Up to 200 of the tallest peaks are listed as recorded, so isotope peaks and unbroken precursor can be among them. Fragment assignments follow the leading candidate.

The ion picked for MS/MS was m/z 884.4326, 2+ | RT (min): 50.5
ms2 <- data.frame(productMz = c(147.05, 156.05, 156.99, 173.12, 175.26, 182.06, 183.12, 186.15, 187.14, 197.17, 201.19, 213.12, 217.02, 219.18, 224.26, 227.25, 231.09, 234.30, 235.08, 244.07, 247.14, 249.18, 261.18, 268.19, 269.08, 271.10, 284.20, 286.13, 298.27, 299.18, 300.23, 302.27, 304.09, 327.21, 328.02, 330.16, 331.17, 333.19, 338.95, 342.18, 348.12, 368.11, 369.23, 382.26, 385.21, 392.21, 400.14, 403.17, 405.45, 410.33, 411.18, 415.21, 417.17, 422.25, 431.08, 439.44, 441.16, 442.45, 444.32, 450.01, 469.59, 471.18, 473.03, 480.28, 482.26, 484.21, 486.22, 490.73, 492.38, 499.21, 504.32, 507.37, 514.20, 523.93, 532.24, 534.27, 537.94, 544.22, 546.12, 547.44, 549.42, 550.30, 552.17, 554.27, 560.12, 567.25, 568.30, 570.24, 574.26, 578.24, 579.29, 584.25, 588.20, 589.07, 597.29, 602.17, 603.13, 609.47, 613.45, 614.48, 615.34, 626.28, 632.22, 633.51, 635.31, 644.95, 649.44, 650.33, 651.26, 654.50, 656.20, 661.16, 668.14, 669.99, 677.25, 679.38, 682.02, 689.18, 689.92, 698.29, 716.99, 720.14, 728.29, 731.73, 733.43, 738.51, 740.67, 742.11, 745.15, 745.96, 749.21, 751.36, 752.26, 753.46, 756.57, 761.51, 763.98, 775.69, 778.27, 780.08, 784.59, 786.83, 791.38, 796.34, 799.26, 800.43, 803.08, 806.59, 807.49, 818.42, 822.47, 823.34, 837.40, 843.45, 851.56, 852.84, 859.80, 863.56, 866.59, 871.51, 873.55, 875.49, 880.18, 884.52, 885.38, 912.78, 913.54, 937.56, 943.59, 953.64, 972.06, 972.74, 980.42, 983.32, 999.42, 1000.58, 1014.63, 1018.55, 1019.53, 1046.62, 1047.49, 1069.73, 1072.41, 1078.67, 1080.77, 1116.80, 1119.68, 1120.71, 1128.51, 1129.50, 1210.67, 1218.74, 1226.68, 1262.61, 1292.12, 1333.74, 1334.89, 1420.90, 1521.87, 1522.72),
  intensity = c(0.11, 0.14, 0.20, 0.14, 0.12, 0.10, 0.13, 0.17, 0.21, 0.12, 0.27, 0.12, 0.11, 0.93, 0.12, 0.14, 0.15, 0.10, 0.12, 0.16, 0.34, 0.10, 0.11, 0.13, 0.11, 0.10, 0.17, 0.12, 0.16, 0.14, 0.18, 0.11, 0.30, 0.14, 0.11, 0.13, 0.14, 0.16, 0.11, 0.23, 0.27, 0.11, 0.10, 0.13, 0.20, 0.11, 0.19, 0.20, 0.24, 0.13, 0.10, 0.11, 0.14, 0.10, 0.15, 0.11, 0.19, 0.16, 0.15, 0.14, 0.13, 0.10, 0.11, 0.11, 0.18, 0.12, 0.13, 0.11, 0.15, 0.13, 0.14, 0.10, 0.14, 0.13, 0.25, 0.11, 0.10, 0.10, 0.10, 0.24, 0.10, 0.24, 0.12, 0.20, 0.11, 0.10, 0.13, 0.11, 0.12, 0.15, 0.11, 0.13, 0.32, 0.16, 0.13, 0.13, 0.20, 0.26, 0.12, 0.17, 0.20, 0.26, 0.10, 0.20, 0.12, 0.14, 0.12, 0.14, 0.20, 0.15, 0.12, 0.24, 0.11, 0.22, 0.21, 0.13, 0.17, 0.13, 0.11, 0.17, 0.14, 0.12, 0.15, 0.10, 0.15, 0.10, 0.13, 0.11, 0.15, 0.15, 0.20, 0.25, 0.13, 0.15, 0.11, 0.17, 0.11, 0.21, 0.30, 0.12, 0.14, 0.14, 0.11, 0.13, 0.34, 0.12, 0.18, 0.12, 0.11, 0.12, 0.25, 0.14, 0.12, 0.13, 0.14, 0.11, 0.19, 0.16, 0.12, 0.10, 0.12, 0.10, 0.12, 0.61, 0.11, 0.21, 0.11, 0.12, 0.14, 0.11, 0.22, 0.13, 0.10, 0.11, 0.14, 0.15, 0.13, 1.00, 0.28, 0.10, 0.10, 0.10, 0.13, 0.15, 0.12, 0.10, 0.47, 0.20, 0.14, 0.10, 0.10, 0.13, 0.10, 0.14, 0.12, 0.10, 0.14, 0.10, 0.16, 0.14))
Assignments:
* 156.05 = y1 +H
* 213.12 = y2 +G
* 342.18 = y3 +E
* 441.16 = y4 +V
* 588.20 = y5 +F
* 751.36 = y6 +Y
* 822.47 = y7 +A
* 1018.55 = y9 +PV
* 1119.68 = y10 +T
* 1218.74 = y11 +V
* 1333.74 = y12 +D
* 247.14 = b2 +FV
* 550.30 = b5 +TSD
* 649.44 = b6 +V
* 532.24 = b5-H2O
* 219.18 = a2
* 875.49 = precursor-H2O++
* 589.07 = y5 iso1
* 752.26 = y6 iso1
* 823.34 = y7 iso1
* 1019.53 = y9 iso1
* 1120.71 = y10 iso1
Candidate sequences: {"FVTSDVTPVAYFVEGH": "almost certain"}
Modifications: none
Precursor error: -0.5 ppm
Protein match: Uncharacterized protein (Ccel_0297, B8I5A4)
Location: 173-188
Measured neutral mass: 1766.851 Da
Cleavage: one end was not made by the enzyme
Stretches of unproven order: F1-V2, T3-S4, P8-V9

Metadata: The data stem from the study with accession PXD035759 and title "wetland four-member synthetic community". Conditions of this sample: organism: Ruminiclostridium cellulolyticum + Desulfovibrio vulgaris + Methanospirillum hungatei + Methanosaeta concilii; strain: H10 + Hildenborough + JF-1 + GP6; material: cells (quad-culture cell pellet); medium: modified VM medium with 10 g/L cellulose. Proteolysis: trypsin. Recorded with HCD fragmentation (instrument: LTQ Orbitrap Elite). Fragment tolerance: 0.5 m/z.